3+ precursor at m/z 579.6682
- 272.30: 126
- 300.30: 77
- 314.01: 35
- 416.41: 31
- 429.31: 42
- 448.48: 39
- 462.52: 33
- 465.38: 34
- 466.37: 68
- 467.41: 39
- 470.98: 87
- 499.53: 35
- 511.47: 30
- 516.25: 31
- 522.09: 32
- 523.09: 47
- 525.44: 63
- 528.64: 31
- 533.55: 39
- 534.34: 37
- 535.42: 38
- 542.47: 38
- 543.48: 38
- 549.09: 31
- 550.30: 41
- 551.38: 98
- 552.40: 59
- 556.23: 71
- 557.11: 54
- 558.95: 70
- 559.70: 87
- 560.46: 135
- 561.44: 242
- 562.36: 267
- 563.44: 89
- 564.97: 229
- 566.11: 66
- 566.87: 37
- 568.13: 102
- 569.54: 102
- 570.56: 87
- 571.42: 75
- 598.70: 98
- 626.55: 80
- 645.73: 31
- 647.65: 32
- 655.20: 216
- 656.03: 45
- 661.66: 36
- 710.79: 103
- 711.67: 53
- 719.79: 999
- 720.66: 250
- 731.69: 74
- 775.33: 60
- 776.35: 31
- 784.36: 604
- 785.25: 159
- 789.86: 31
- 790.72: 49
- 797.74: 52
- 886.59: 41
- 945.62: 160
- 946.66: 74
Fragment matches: 416.41 (y4+), 429.31 (b3+), 470.98 (b7++), 598.70 (y11++), 626.55 (y6+), 655.20 (y12++), 719.79 (y13++), 784.36 (y14++)
Best hit: [Carbamidomethyl]-IEEIRLEGNPIVLGK
Estimated probability: 0.65
Lower-ranked matches: IE[Carbamidomethyl]EIRLEGNPIVLGK, probability 0.20
Source protein: Mimecan (OGN, P20774) | Protein positions: 267-281 | Measured neutral mass: 1735.983 Da

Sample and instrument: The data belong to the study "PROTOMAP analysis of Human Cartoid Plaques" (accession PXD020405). Sampled organism(s): Homo sapiens. Protein digestion was performed with trypsin. Fragmentation technique: CID. Fragment m/z values are accurate only to about 0.5.